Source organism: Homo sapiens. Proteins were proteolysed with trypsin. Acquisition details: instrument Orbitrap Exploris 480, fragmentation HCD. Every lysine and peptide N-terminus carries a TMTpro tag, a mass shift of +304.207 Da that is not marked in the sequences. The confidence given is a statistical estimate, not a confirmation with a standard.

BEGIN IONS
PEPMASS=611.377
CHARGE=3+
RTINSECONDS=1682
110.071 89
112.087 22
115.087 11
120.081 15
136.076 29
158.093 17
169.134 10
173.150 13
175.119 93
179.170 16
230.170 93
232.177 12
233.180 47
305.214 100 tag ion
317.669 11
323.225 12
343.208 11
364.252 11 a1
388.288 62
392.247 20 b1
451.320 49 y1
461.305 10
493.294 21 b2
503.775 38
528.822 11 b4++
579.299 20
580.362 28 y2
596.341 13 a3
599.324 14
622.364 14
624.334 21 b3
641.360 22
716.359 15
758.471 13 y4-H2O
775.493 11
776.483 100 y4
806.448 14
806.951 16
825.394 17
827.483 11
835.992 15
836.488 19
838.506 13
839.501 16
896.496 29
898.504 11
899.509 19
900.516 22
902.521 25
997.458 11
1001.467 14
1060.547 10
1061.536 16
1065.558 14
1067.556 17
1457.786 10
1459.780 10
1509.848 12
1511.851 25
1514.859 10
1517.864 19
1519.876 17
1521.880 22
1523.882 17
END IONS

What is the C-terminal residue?
Lysine (K).

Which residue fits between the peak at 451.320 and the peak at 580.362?
The separation is 129.042, consistent with glutamine (Q) with deamidation at residue mass 129.043.

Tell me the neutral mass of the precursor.
Using (m/z − 1.00728) × 3, the mass is 1831.109 Da.

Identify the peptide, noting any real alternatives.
{"STMKPVQ(+0.98)K": "99%"}

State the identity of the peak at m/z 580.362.
That peak, m/z 580.362, is y2: the last 2 residues (QK), charge 1+.

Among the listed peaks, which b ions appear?
b1, b2, b3 and b4.

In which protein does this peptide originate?
Endoplasmic reticulum chaperone BiP (HSPA5, P11021), residues 337 to 344.

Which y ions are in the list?
y1, y2 and y4.